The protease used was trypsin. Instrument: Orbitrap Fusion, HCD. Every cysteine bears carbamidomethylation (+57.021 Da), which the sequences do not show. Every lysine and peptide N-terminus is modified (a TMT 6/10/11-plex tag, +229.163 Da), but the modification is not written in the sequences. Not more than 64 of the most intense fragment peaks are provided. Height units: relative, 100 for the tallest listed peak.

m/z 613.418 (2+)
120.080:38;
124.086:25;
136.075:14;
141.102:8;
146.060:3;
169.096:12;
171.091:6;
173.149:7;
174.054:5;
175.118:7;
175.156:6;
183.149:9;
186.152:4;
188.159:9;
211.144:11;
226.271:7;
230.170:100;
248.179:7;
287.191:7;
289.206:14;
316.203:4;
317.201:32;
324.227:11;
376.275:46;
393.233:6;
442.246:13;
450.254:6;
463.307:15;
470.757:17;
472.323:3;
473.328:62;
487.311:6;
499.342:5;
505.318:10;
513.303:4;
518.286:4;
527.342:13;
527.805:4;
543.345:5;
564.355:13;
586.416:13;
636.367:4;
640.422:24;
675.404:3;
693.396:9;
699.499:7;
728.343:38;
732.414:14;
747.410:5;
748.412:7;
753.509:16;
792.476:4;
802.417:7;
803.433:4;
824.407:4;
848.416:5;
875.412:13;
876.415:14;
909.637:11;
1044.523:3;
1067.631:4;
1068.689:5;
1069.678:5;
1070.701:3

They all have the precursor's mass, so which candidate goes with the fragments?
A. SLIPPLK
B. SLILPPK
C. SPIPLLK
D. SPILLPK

Chosen: D (SPILLPK). Count of matched b and y ions: 5 for A, 5 for B, 5 for C and 9 for D.

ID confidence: 95%
Labelled peaks: 230.170 = tag ion, 473.328 = y2, 376.275 = y1, 317.201 = b1, 640.422 = b4, 753.509 = b5, 289.206 = a1, 586.416 = y3, 527.342 = b3, 324.227 = PIL internal, 909.637 = y6, 699.499 = y4, 499.342 = a3